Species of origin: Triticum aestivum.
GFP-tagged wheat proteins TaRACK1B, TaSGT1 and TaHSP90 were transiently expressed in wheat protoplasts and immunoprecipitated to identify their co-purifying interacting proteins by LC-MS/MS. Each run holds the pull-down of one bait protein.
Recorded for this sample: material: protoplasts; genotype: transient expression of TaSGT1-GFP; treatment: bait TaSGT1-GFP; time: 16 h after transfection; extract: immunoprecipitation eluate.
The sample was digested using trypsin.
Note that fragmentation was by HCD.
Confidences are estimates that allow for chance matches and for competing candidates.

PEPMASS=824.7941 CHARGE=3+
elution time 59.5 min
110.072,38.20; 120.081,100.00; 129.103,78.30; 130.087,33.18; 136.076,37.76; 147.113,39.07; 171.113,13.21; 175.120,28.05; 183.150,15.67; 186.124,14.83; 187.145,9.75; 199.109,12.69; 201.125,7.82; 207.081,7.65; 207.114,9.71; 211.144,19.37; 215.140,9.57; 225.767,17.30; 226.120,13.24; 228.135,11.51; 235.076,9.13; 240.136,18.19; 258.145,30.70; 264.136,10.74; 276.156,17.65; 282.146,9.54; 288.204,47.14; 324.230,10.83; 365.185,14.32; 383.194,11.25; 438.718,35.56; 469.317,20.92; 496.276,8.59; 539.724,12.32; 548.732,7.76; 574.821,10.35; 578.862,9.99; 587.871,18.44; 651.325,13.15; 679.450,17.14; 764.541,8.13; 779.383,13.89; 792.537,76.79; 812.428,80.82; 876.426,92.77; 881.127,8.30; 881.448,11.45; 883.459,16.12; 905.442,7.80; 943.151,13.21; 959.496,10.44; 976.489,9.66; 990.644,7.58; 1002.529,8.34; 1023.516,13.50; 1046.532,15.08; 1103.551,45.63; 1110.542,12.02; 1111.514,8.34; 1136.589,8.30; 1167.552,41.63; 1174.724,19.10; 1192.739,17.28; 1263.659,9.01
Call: KLNLPILPTTTIGSFPQTM(ox)DLR
Estimated probability: 0.90
Other possibilities: none
Modifications: oxidation on M19
Elemental formula: C111H186N28O33S
Calculated monoisotopic mass: 2471.3458 Da
Precursor mass error: +5.9 ppm
Explained intensity: 65%
Backbone bonds with an ion: 13 of 21
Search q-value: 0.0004
Observed mass: 2471.360 Da
Ion assignments:
mz,ion
120.081,Imm-F
876.426,y7
812.428,y7-CH4SO
792.537,b7
288.204,y2
1103.551,y10-CH4SO
1167.552,y10
438.718,y7++
258.145,internal IGS
175.120,y1
469.317,b4
211.144,internal LP
1174.724,b11-H2O
587.871,b11-H2O++
240.136,internal IGS-H2O
1192.739,b11
679.450,b6
183.150,internal LP-CO
1046.532,y9-CH4SO
779.383,y6
1023.516,y8
226.120,internal PQ
171.113,internal IG
651.325,y5
199.109,internal PT
1110.542,y9
228.135,internal LN
324.230,internal LPI
959.496,y8-CH4SO
187.145,internal TI-CO
215.140,internal TI
1002.529,y18++
764.541,a7
990.644,b9